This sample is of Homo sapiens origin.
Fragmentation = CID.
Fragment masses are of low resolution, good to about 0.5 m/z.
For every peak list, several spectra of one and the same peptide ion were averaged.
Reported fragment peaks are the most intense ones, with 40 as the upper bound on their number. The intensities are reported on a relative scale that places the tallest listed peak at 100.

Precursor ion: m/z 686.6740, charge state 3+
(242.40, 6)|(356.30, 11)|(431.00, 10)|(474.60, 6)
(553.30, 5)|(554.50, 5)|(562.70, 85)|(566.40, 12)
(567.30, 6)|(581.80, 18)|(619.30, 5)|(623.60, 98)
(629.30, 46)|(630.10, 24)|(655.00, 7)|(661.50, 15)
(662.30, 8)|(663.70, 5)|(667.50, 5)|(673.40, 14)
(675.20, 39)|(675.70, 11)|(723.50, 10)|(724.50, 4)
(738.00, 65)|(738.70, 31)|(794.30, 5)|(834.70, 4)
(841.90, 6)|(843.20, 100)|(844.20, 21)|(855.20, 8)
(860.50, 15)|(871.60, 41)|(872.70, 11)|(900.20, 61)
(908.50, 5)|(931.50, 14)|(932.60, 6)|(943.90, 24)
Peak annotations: {"553.30": "y5", "723.50": "y7", "860.50": "y8", "431.00": "y8 2+", "931.50": "y9", "738.00": "y14 2+", "843.20": "y16 2+", "562.70": "y16 3+", "871.60": "y17 2+", "900.20": "y18 2+", "943.90": "y19 2+", "566.40": "b7-H2O", "724.50": "y7 iso1", "932.60": "y9 iso1"}
Possible peptides:
1) GDSGGPLLCNNVAHGIVSYGK [secure, 99%]
Mods: none
Elemental formula: C88H140N26O29S
Theoretical neutral mass: 2057.0000 Da
Explained intensity: 52%
Cleavages seen: 9 of 20
Protein match: Cathepsin G (CTSG, P08311)
Location: 199-219
Order not fixed by the main ion series: G1-D2, P6-L7, L8-V12, G15-I16, V17-K21